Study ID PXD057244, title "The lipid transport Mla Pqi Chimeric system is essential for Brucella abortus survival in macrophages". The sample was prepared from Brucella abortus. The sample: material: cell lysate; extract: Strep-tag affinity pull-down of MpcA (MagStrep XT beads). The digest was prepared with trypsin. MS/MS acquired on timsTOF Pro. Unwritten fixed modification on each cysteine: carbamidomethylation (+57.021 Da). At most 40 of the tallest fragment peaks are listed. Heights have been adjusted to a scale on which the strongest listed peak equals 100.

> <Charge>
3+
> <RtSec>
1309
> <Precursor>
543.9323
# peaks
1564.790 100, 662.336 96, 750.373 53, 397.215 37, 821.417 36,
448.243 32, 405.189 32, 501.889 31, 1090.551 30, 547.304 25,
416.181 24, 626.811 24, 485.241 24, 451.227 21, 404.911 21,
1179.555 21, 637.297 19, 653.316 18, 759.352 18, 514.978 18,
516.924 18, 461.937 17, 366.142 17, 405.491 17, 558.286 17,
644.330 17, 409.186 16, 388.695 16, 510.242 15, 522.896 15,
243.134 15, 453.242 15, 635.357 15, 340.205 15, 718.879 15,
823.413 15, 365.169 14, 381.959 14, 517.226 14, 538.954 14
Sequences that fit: {"LEAHALDAM[+15.9949]DVEATK": "high"}
Modifications: oxidation on M9
Elemental formula: C68H112N18O26S
Monoisotopic mass: 1628.7716 Da
Precursor error: +2.1 ppm
Bonds covered: 8 of 14
Measured neutral mass: 1628.775 Da
Order not fixed by the main ion series: L1-E2, A3-H4, A5-L6, E12-K15
Fragment annotation: b2 (243.13) | y7++ (405.19) | EAHA internal (409.19) | y4 (448.24) | b4 (451.23) | y5 (547.30) | b6 (635.36) | y6-H2O (644.33) | y6 (662.34) | b7 (750.37) | b8 (821.42) | y11 (1179.56)